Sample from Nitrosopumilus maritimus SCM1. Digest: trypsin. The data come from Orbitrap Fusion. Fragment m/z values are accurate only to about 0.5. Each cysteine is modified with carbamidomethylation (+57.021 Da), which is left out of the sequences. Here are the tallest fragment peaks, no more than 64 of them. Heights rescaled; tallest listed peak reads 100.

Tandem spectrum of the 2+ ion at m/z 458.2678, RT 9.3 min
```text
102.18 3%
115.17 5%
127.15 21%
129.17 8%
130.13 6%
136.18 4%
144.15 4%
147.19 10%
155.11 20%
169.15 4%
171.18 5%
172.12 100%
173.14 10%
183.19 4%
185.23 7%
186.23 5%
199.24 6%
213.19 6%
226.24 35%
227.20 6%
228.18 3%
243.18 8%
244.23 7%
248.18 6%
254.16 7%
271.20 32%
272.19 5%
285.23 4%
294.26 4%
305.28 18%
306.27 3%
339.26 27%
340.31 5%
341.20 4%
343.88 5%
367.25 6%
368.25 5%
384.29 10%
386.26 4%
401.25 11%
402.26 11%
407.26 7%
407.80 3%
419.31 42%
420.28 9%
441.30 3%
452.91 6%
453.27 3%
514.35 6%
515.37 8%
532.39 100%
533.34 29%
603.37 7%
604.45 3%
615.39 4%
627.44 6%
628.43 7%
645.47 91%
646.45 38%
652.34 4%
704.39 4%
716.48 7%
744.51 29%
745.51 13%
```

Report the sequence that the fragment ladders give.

Taking the precursor at m/z 458.2678 with its charge of 2+, we get a neutral mass of 914.521 Da.

Here is the y series, read from the C-terminus and starting from water plus a proton (19.018):
y1 147.19: +128.17 = K/Q
y2 248.18: +100.99 = T
y3 305.28: +57.10 = G
y4 419.31: +114.03 = N
y5 532.39: +113.08 = L/I
y6 645.47: +113.08 = L/I
y7 744.51: +99.04 = V
Going from the last y ion to the whole peptide (MH+): 171.02 = a gap, perhaps G + N

b series, read from the N-terminus, starting from a proton (1.007):
b2 172.12: +171.11 = a gap, perhaps G + N
b3 271.20: +99.08 = V
b4 384.29: +113.09 = L/I

These steps get as far as <gap 171.11>VLLNGT(K/Q), leaving the gaps open. Mass does not tell L from I, so L stands for either.

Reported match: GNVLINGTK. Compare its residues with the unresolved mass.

GN weighs 171.064, for the gap of 171.11.
Calculated mass 914.519 Da; observed 914.521 Da.

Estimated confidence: 99%
Explained peaks: y1-H2O (129.17), a2 (144.15), y1 (147.19), b2-NH3 (155.11), b2 (172.12), a3 (243.18), y2 (248.18), b3-NH3 (254.16), b3 (271.20), y3 (305.28), b4-NH3 (367.25), b4 (384.29), y4-H2O (401.25), y4 (419.31), y4 iso1 (420.28), y5-H2O (514.35), y5-NH3 (515.37), y5 (532.39), y5 iso1 (533.34), y6-H2O (627.44), y6-NH3 (628.43), y6 (645.47), y6 iso1 (646.45), y7 (744.51), y7 iso1 (745.51)